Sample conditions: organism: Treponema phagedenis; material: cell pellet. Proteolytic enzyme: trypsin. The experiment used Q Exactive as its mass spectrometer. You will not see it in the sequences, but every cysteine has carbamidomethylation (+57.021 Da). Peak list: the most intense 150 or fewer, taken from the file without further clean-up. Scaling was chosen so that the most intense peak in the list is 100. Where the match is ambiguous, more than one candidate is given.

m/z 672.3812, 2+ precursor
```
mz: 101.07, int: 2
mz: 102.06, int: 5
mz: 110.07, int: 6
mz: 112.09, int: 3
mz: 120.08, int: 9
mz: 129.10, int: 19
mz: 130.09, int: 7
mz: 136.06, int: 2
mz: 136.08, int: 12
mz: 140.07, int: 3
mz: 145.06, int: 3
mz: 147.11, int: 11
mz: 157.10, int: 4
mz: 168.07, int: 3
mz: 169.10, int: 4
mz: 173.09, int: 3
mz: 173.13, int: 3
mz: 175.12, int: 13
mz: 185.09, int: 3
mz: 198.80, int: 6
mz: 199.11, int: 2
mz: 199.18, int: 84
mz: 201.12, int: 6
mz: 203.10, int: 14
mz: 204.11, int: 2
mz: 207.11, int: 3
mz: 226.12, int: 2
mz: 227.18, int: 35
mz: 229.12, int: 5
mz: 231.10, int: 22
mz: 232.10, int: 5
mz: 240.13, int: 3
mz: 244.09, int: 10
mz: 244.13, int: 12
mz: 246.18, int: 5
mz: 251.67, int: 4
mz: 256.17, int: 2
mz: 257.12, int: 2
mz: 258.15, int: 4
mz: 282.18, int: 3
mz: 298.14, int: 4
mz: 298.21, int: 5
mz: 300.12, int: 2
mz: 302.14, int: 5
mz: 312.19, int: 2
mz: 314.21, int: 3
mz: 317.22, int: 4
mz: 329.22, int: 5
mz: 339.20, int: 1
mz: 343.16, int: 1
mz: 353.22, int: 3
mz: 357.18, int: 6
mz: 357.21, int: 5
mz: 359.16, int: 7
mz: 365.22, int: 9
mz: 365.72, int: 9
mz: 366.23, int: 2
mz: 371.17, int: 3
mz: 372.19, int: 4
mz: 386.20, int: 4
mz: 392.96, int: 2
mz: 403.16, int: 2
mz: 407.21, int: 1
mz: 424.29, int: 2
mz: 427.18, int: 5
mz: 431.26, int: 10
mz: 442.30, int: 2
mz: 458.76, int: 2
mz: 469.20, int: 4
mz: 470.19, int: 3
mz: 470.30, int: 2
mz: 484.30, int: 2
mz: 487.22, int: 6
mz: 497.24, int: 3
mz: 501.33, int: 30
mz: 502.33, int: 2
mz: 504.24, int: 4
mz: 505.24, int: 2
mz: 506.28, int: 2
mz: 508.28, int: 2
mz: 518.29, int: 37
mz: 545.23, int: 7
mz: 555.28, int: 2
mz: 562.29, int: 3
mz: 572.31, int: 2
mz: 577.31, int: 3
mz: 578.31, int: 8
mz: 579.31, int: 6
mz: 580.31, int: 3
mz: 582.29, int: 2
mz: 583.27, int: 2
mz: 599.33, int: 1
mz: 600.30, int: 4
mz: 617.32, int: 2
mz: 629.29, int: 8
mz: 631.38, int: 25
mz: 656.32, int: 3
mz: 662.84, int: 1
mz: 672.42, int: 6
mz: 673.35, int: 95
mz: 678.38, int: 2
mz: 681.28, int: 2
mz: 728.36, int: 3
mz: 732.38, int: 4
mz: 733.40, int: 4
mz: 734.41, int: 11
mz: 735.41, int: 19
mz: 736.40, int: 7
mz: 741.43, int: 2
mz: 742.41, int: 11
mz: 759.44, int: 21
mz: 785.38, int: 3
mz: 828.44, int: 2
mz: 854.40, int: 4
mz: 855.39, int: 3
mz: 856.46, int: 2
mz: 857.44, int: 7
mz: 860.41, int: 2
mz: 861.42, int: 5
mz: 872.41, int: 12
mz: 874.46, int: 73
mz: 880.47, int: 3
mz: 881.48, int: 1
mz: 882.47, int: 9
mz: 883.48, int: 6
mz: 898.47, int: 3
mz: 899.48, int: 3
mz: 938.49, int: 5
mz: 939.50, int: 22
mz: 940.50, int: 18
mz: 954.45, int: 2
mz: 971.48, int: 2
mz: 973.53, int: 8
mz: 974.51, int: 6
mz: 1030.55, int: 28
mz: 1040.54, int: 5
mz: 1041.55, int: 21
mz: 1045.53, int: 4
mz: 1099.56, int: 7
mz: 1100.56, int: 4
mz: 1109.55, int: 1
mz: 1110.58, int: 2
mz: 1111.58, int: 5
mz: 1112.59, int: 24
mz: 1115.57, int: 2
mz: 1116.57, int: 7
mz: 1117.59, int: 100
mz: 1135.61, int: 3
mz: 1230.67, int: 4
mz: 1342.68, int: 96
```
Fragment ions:
147.11: y1 +K
246.18: y2 +V
317.22: y3 +A
431.26: y4 +N
518.29: y5 +S
631.38: y6 +I
759.44: y7 +Q
874.46: y8 +D
973.53: y9 +V
1030.55: y10 +G
1117.59: y11 +S
1230.67: y12 +L
227.18: b2 +LL
314.21: b3 +S
470.30: b5 +GV
129.10: y1-H2O
130.09: y1-NH3
741.43: y7-H2O
742.41: y7-NH3
857.44: y8-NH3
353.22: b4-H2O
199.18: a2
442.30: a5
145.06: int(SG)
157.10: int(GV)
173.13: int(LS-CO)
201.12: int(LS)
226.12: int(SGV-H2O)
240.13: int(LSG-H2O)
244.09: int(DQ)
244.13: int(SGV)
258.15: int(LSG)
343.16: int(VDQ)
357.18: int(DQI)
357.21: int(LSGV)
359.16: int(SGVD)
372.19: int(SNAV)
386.20: int(ISNA)
101.07: Imm-Q
Peptide: LLSGVDQISNAVK (99%)
Theoretical neutral mass: 1342.7456 Da
Precursor error: +1.6 ppm
Share of listed intensity explained: 43%
Measured neutral mass: 1342.748 Da
Order not fixed by the main ion series: none